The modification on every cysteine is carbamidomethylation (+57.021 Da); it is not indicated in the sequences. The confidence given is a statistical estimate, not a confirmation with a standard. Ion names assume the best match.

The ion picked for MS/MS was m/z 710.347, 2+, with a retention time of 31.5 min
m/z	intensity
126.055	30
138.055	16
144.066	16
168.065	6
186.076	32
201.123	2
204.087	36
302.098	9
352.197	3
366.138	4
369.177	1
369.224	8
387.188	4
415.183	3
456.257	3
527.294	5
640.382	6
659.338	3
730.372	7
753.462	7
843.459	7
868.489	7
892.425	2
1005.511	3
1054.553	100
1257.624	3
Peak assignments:
138.055,HexNAc fragment
144.066,HexNAc fragment
168.065,HexNAc-2H2O
186.076,HexNAc-H2O
204.087,HexNAc
302.098,b3
352.197,y3-17
366.138,HexHexNAc
369.224,y3
387.188,a4
415.183,b4
456.257,y4
527.294,y5
640.382,y6
753.462,y7
868.489,y8
1054.553,Y0
1257.624,Y1
Sequence: ADDILAS(O-HexNAc1Hex1)PPR (confidence 0.90)
Monoisotopic mass: 1418.6777 Da; Explained intensity: 83%; Cleavages seen: 6 of 9; Neutral mass: 1418.679 Da

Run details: Taxonomy: Canis lupus familiaris. The sample: strain: MDCK; material: small extracellular vesicles (100,000 g pellet) from conditioned medium; medium: culture medium without fetal bovine serum. Proteolytic enzyme: trypsin. Data acquired on Q Exactive.